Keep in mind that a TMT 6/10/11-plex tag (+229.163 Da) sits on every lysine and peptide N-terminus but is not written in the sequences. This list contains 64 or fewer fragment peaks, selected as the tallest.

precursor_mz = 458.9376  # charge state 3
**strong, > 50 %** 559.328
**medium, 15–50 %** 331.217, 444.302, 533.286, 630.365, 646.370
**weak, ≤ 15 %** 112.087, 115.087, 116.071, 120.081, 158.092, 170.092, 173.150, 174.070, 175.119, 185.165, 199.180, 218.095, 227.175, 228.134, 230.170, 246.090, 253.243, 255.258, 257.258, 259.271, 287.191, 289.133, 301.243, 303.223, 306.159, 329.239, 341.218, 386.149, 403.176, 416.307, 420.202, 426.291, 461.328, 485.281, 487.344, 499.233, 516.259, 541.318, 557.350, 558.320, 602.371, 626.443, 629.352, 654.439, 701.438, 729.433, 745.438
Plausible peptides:
- TLDAVLLNMR (99%)
Chemical formula: C57[13C]4H108N15[15N]O17S | Mass error: +0.4 ppm | Matched intensity: 82% | Bonds covered: 9 of 9 | Order not fixed by the main ion series: none
Fragment assignments: 112.087 R-NH3 immonium, 158.092 y_1-NH3, 175.119 y_1, 199.180 LL-CO internal, 218.095 NM-CO internal, 227.175 LL internal, 228.134 LN internal, 230.170 whole tag, 246.090 NM internal, 289.133 y_2-NH3, 303.223 a_1, 306.159 y_2, 331.217 b_1, 341.218 LLN internal, 403.176 y_3-NH3, 416.307 a_2, 420.202 y_3, 426.291 b_2-H2O, 444.302 b_2, 516.259 y_4-NH3, 533.286 y_4, 541.318 b_3-H2O, 559.328 b_3, 602.371 a_4, 630.365 b_4, 646.370 y_5, 701.438 a_5, 729.433 b_5, 745.438 y_6

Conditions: Sample organism: Lathyrus oleraceus subsp. oleraceus. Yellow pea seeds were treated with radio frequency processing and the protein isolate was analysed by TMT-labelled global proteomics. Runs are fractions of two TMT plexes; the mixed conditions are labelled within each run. Sample conditions: material: seed protein isolate. The peptides result from digestion with trypsin. Note that the instrument was Q Exactive.